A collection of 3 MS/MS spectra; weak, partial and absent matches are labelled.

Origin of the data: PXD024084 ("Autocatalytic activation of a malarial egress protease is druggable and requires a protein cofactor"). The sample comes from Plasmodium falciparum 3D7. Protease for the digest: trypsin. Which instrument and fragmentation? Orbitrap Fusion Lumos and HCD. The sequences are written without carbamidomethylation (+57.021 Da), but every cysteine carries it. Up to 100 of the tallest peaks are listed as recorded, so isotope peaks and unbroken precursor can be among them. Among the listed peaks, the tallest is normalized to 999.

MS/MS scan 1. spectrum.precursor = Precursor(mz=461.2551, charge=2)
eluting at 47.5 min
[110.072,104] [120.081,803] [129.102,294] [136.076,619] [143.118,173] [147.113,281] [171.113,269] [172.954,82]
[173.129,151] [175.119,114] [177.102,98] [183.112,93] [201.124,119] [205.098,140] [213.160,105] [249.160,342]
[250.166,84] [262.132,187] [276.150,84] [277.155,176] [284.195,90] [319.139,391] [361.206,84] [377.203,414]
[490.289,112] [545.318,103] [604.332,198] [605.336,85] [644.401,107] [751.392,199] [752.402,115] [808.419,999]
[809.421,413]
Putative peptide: IGFNLTEK
Chance of being right: 99%
PTMs: none; Backbone bonds with an ion: 7 of 7; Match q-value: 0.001; Protein match: Rhoptry-associated protein 1 (PF3D7_1410400, Q8ILZ1); Organism: Plasmodium falciparum
Annotated peaks: 147.113: y1, 276.150: y2, 377.203: y3, 490.289: y4, 604.332: y5, 751.392: y6, 808.419: y7, 171.113: b2, 545.318: b5, 129.102: y1-H2O, 143.118: a2, 177.102: GF-CO internal, 205.098: GF internal, 319.139: GFN internal, 120.081: Imm-F, 605.336: y5+i, 752.402: y6+i, 809.421: y7+i

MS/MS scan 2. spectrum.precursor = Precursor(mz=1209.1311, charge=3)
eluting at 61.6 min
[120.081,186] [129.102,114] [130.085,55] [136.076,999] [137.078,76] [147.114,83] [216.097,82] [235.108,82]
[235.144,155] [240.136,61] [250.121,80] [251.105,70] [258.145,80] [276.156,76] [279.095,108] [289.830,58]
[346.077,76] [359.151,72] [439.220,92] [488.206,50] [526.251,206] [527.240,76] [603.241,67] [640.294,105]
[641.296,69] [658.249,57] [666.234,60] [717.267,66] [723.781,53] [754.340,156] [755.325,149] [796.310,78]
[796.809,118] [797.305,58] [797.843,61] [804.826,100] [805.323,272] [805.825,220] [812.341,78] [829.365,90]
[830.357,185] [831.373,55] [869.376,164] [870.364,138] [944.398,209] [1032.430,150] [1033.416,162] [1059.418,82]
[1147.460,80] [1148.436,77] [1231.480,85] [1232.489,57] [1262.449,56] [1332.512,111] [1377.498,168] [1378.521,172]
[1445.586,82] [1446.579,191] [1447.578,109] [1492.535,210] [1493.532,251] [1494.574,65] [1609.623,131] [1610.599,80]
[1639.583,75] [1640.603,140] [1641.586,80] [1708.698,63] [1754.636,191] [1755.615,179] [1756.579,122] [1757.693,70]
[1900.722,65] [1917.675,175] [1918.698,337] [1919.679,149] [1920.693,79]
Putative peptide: KDDENN[+0.9840]INN[+0.9840]GDTNYVYDFDDDDYDNNSYEK
Chance of being right: 60%
Could also be: KDDEN[+0.9840]NINN[+0.9840]GDTNYVYDFDDDDYDNNSYEK - 35%
Protein match: Serine-repeat antigen protein 6 (SERA6, Q9TY96); Organism: Plasmodium falciparum
Annotated peaks (first sequence): 147.114: y1, 276.156: y2, 439.220: y3, 526.251: y4, 640.294: y5, 754.340: y6, 869.376: y7, 1032.430: y8, 1147.460: y9, 1377.498: y11, 1492.535: y12, 1639.583: y13, 1754.636: y14, 1917.675: y15, 359.151: b3, 488.206: b4, 717.267: b6, 830.357: b7, 944.398: b8, 1059.418: b9, 1231.480: b11, 1332.512: b12, 1446.579: b13, 723.781: b13²⁺, 1609.623: b14, 805.323: b14²⁺, 1708.698: b15, 1493.532: b25²⁺, 129.102: y1-H2O, 130.085: y1-NH3, 258.145: y2-H2O, 812.341: b7-H2O, 658.249: b12-NH3²⁺, 796.310: b14-H2O²⁺, 796.809: b14-NH3²⁺, 216.097: TN internal, 251.105: SY internal, 120.081: Imm-F, 136.076: Imm-Y, 137.078: Imm-Y+i, 641.296: y5+i, 797.305: b14-NH3²⁺+i, 805.825: b14²⁺+i, 1232.489: b11+i, 1447.578: b13+i

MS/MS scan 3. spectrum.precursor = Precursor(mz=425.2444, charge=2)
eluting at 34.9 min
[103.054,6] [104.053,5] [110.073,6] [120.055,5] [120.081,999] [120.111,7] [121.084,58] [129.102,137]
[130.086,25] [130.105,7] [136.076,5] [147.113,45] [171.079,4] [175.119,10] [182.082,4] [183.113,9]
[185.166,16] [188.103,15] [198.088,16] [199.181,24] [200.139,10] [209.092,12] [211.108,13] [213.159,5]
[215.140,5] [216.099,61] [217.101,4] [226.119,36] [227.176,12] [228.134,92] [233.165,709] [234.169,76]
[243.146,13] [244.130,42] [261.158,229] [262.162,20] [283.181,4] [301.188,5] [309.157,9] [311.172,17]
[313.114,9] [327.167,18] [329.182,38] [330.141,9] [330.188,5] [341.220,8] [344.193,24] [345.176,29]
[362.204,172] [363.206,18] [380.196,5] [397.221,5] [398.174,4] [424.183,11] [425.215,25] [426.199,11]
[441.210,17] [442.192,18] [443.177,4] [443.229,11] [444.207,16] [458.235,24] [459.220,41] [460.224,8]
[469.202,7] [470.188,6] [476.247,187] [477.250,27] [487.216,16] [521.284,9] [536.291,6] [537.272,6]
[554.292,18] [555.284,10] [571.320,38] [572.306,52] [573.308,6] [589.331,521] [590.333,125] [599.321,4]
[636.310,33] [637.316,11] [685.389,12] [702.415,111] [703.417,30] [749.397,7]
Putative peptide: FILNTNK
Chance of being right: 99%
PTMs: none; Backbone bonds with an ion: 6 of 6; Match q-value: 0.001; Protein match: ABC transporter E family member 1, putative (PF3D7_1368200, Q8I6Z4); Organism: Plasmodium falciparum
Annotated peaks: 147.113: y1, 362.204: y3, 476.247: y4, 702.415: y6, 261.158: b2, 589.331: b5, 129.102: y1-H2O, 130.086: y1-NH3, 244.130: y2-NH3, 344.193: y3-H2O, 345.176: y3-NH3, 458.235: y4-H2O, 459.220: y4-NH3, 685.389: y6-NH3, 243.146: b2-H2O, 571.320: b5-H2O, 572.306: b5-NH3, 233.165: a2, 188.103: NT-CO internal, 198.088: NT-H2O internal, 199.181: IL-CO internal, 200.139: LN-CO internal, 216.099: NT internal, 227.176: IL internal, 228.134: LN internal, 311.172: LNT-H2O internal, 329.182: LNT internal, 330.141: NTN internal, 341.220: ILN internal, 443.229: LNTN internal, 120.081: Imm-F, 121.084: Imm-F+i, 130.105: y1-H2O+i, 217.101: NT internal+i, 234.169: a2+i, 262.162: b2+i, 330.188: LNT internal+i, 363.206: y3+i, 460.224: y4-NH3+i, 477.250: y4+i, 573.308: b5-NH3+i, 590.333: b5+i, 703.417: y6+i